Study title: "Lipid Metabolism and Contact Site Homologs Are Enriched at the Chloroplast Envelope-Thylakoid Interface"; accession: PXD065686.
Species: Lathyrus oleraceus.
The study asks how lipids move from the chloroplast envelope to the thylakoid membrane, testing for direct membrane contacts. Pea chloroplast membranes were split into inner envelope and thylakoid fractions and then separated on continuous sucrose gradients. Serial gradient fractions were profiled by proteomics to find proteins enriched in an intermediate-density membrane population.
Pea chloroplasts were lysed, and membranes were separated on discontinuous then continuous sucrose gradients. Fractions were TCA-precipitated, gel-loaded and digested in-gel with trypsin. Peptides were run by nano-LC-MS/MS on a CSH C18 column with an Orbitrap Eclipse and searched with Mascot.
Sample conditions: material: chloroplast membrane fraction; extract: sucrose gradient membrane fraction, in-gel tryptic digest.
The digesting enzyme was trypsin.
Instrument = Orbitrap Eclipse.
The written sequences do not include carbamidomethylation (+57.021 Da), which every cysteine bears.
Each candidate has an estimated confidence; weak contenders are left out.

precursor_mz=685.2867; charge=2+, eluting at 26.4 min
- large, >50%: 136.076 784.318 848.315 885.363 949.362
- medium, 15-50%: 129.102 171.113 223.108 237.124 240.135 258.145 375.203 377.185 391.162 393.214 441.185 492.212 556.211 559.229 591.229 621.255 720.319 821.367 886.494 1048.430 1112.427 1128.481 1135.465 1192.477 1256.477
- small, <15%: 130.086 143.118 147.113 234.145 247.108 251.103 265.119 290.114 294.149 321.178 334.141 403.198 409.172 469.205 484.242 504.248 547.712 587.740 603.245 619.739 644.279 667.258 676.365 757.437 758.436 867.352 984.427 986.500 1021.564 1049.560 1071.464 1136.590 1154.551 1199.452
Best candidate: IGSYTYEDM[+15.9949]M[+15.9949]K, 99%
PTMs: oxidation on M9 and oxidation on M10 | Calculated mass: 1368.5578 Da | Precursor mass error: +0.8 ppm | Share of listed intensity explained: 73% | Bond coverage: 9 of 10 | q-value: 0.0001 | Organism: Pisum sativum | Precursor neutral mass: 1368.559 Da | Order taken from the database: Y6-E7
Peak annotations:
- 147.113: y1
- 294.149: y2
- 441.185: y3
- 556.211: y4
- 848.315: y6
- 949.362: y7
- 1112.427: y8
- 1199.452: y9
- 1256.477: y10
- 171.113: b2
- 258.145: b3
- 129.102: y1-H2O
- 130.086: y1-NH3
- 377.185: y3-CH4SO
- 492.212: y4-CH4SO
- 621.255: y5-CH4SO
- 784.318: y6-CH4SO
- 885.363: y7-CH4SO
- 1048.430: y8-CH4SO
- 547.712: y8-H2O++
- 1135.465: y9-CH4SO
- 591.229: y9-H2O++
- 1192.477: y10-CH4SO
- 619.739: y10-H2O++
- 240.135: b3-H2O
- 403.198: b4-H2O
- 504.248: b5-H2O
- 143.118: a2
- 223.108: int SY-CO
- 237.124: int YT-CO
- 247.108: int YT-H2O
- 251.103: int SY
- 265.119: int YT
- 409.172: int GSYT
- 136.076: Imm-Y